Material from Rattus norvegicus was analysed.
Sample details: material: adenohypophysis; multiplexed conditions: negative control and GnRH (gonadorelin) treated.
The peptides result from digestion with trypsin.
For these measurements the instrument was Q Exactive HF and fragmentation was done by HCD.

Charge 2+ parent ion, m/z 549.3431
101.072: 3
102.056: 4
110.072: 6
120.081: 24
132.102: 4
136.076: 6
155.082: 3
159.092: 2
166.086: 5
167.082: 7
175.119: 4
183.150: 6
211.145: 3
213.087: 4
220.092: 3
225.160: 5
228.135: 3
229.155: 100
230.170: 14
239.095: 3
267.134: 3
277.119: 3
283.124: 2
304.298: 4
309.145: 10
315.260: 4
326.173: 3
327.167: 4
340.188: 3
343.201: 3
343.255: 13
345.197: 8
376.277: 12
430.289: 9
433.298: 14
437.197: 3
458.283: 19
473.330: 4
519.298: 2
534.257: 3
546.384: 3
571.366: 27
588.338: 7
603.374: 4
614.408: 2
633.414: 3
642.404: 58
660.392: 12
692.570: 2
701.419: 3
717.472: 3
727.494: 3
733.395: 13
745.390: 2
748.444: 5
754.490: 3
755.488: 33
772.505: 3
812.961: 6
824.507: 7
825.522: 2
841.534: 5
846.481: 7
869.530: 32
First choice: (tmt)-DIIALNPL
Conf.: 0.99
Elemental formula: C48[13C]4H89N10[15N]O14
Matched intensity: 56%
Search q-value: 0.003
Neutral mass: 1096.672 Da
Order not shown by the fragments: none
Interpreted peaks: 132.102 [y1+] | 211.145 [y2-H2O+] | 228.135 [internal LN] | 229.155 [y2+] | 230.170 [tag ion] | 326.173 [y3-NH3+] | 343.201 [y3+] | 345.197 [b1+] | 430.289 [a2+] | 458.283 [b2+] | 571.366 [b3+] | 614.408 [a4+] | 642.404 [b4+] | 727.494 [a5+] | 755.488 [b5+] | 841.534 [a6+] | 869.530 [b6+]